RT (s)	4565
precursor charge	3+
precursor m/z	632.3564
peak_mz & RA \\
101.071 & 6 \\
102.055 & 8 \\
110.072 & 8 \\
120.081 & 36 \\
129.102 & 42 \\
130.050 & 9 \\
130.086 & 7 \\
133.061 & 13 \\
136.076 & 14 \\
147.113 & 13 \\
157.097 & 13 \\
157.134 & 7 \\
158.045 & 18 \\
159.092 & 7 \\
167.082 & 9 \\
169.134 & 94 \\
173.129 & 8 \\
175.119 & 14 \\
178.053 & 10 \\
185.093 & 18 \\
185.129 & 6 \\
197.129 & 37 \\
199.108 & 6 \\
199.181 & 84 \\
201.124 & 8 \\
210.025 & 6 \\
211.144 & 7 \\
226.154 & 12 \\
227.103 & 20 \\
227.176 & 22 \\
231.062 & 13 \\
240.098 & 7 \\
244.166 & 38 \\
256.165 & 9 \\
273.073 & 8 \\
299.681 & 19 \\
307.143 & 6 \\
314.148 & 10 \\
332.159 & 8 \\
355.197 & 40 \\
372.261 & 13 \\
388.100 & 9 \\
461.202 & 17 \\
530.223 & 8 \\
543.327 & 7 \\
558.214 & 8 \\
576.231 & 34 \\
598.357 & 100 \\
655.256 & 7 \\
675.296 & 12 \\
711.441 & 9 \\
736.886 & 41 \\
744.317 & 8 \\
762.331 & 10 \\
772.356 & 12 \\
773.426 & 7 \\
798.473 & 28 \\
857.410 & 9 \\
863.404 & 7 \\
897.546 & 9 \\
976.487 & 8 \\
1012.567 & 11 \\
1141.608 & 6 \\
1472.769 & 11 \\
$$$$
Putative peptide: LLPVPSFEDVSIPEKPK
Probability correct: 99%
Taxon: Homo sapiens
Precursor neutral mass: 1894.047 Da
Identified fragments: 102.055 = imm(E), 120.081 = imm(F), 129.102 = y(1)-H2O, 130.086 = y(1)-NH3, 147.113 = y(1), 157.097 = internal PS-CO, 167.082 = internal PS-H2O, 169.134 = internal PV-CO, 173.129 = internal SI-CO, 185.093 = internal PS, 197.129 = internal PV, 199.108 = internal PE-CO, 199.181 = a(2), 201.124 = internal SI, 211.144 = internal LP, 226.154 = y(2)-H2O, 227.103 = internal PE, 227.176 = b(2), 244.166 = y(2), 299.681 = y(5)(2+), 314.148 = internal PSF-H2O, 332.159 = internal PSF, 355.197 = internal PEK, 372.261 = y(3), 461.202 = internal PSFE, 576.231 = internal PSFED, 598.357 = y(5), 675.296 = internal PSFEDV, 711.441 = y(6), 736.886 = y(13)(2+), 798.473 = y(7), 897.546 = y(8), 1012.567 = y(9), 1141.608 = y(10), 1472.769 = y(13)

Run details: Biological source: Homo sapiens. Recorded for this sample: material: colon tissue; method: LC-MS/MS, Q Exactive HF. Acquired with HCD fragmentation.